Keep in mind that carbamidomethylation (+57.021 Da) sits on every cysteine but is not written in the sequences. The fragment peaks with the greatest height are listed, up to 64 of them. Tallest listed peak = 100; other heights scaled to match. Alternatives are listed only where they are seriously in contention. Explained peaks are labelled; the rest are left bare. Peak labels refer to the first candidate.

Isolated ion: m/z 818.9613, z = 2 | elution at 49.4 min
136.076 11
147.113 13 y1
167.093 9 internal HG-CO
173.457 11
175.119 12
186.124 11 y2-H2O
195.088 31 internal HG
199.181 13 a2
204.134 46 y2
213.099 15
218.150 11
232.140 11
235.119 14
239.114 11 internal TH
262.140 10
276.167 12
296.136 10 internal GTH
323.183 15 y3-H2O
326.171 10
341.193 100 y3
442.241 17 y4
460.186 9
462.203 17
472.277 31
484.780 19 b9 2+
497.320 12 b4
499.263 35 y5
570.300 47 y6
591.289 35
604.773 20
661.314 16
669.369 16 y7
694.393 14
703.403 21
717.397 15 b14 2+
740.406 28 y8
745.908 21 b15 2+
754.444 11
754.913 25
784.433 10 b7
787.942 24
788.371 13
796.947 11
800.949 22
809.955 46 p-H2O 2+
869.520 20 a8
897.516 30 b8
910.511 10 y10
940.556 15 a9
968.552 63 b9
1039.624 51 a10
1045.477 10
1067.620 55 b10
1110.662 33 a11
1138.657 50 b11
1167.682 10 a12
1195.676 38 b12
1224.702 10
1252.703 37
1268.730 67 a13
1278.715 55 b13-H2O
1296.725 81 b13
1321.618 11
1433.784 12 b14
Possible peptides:
- LLNRETGIAVAGTHGK (almost certain)
Modified residues: none; Molecular formula: C70H121N23O22; Monoisotopic mass: 1635.9057 Da; Error: +1.5 ppm; Explained intensity: 71%; Bond coverage: 11 of 15; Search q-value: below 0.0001; From protein: UDP-N-acetylmuramate--L-alanine ligase (murC, Q8RDQ2); Residues: 105-120; Taxon: Fusobacterium nucleatum; Neutral mass: 1635.908 Da

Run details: Derived from Fusobacterium nucleatum subsp. nucleatum ATCC 23726. Recorded for this sample: strain: ATCC 23726; material: cells; genome: NZ_CP028109.1. Digestion: trypsin. Mass spectrometer: Orbitrap Fusion. Fragmentation method: HCD.